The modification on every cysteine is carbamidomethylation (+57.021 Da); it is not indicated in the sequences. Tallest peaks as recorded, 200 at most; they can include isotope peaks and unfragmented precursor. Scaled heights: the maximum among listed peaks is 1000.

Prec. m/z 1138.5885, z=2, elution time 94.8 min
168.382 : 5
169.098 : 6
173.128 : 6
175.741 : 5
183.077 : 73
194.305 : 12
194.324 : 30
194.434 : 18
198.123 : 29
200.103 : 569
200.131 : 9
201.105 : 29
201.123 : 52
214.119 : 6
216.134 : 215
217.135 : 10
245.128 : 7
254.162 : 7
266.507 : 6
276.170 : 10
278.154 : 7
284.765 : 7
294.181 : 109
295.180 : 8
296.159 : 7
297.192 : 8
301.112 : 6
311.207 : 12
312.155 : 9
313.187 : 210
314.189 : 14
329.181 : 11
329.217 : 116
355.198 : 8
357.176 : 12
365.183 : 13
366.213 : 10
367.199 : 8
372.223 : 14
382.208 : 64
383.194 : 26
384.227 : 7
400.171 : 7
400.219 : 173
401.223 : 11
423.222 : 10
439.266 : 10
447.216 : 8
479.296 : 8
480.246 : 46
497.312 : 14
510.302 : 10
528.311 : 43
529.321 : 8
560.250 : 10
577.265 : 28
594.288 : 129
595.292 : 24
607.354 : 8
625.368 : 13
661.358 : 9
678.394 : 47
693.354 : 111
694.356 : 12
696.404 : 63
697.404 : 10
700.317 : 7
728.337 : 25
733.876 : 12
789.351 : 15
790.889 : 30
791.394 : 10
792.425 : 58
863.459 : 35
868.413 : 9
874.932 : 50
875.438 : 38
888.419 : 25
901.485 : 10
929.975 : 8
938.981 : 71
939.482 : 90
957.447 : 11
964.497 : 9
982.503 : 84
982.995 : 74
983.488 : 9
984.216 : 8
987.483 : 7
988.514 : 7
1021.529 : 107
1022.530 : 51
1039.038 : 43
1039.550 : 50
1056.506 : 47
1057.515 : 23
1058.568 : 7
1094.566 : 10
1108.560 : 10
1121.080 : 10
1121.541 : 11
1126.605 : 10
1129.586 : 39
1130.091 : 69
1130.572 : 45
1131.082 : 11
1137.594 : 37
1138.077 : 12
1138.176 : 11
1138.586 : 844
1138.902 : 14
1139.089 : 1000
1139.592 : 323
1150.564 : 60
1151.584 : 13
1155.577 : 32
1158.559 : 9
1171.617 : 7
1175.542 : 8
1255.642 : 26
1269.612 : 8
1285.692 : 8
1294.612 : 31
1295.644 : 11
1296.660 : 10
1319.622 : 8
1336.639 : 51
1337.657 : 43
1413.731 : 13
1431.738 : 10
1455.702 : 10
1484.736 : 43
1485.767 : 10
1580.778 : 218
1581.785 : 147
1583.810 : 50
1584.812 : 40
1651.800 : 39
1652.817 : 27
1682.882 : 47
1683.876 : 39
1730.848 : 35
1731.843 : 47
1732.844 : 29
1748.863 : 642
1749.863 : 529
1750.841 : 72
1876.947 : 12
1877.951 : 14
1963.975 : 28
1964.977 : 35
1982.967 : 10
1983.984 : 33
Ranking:
1. AQISKPAPFWEGTAVVNGEFK (very strong, 99%)
PTMs: none
Precursor error: -0.6 ppm
Intensity explained: 88%
Bonds covered: 17 of 20
Source protein: thioredoxin-dependent peroxiredoxin (NEMVEDRAFT_v1g188090, A7SC77)
Residues whose order the peaks leave open: A1-Q2, P8-F9, F20-K21
Explained peaks: y2 294.181, y3 423.222, y4 480.246, y5 594.288, y6 693.354, y7 792.425, y8 863.459, y9 964.497, y10 1021.529, y11 1150.564, y12 1336.639, y14 1580.778, y14^2 790.889, y15 1651.800, y16 1748.863, y16^2 874.932, y17 1876.947, y17^2 938.981, y18 1963.975, y18^2 982.503, y19^2 1039.038, b2 200.103, b3 313.187, b4 400.219, b5 528.311, b6 625.368, b7 696.404, b10 1126.605, b11 1255.642, b13 1413.731, b14 1484.736, b15 1583.810, b16 1682.882, b19 1982.967, y2-18 276.170, y5-17 577.265, y12-17 1319.622, y16-18 1730.848, y16-17 1731.843, y17-18^2 929.975, y20-17^2 1094.566, b2-17 183.077, b3-18 295.180, b3-17 296.159, b4-18 382.208, b4-17 383.194, b5-18 510.302, b6-18 607.354, b7-18 678.394, b12-17 1295.644, b14-18^2 733.876, a4 372.223, p-18^2 1129.586, p-17^2 1130.091, p^2 1138.586, internal PA 169.098, internal IS-28 173.128, internal SK-18 198.123, internal IS 201.123, internal VN 214.119, internal SK 216.134, internal PF-28 217.135, internal PF 245.128, internal KPA 297.192, internal NGE 301.112, internal ISK-18 311.207, internal QIS 329.181, internal ISK 329.217, internal PFWE 560.250, internal PAPFWE 728.337, b2 isotope 201.105, b3 isotope 314.189, b4 isotope 401.223, y5 isotope 595.292, y6 isotope 694.356, b7 isotope 697.404, y14^2 isotope 791.394, y16^2 isotope 875.438, y17^2 isotope 939.482, y10 isotope 1022.530, p^2 isotope 1139.089, p^2 2nd isotope 1139.592, y14 isotope 1581.785, b15 isotope 1584.812, y15 isotope 1652.817, b16 isotope 1683.876, y16-17 isotope 1732.844, y16 isotope 1749.863, y17 isotope 1877.951, y18 isotope 1964.977

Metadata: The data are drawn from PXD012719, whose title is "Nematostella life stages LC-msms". Taxon: Nematostella vectensis. Proteolysis was carried out with trypsin. Instrument and fragmentation method: Q Exactive, HCD.